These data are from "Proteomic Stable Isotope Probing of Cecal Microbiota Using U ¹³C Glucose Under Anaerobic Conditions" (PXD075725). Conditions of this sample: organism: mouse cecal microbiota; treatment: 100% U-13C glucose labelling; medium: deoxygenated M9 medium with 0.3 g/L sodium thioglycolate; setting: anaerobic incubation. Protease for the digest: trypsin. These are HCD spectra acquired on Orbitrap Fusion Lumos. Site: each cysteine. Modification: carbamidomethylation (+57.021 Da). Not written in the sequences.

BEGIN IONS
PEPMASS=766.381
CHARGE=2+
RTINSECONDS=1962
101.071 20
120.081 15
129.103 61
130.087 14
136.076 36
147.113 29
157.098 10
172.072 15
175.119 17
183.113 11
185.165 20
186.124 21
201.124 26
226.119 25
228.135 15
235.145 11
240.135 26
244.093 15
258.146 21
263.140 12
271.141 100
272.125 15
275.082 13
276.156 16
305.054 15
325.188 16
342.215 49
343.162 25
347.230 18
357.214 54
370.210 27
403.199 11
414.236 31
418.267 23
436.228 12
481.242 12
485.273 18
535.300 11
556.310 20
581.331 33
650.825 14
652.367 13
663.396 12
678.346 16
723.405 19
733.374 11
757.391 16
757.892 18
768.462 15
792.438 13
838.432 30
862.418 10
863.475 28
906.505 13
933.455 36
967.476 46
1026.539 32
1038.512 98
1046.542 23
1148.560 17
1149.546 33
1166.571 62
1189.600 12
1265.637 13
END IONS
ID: VDQYYAEKVFNR (confidence 90%)
Mods: none; Formula: C70H102N18O21; Theoretical neutral mass: 1530.7467 Da; Backbone bonds with an ion: 8 of 11; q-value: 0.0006; Order taken from the database: V1-Q3, F10-N11
Fragment matches: 101.071 [imm. Q], 120.081 [imm. F], 136.076 [imm. Y], 175.119 [y_1], 343.162 [b_3], 436.228 [y_3], 535.300 [y_4], 650.825 [y_10-NH3^2], 663.396 [y_5], 792.438 [y_6], 863.475 [y_7], 1026.539 [y_8], 1189.600 [y_9]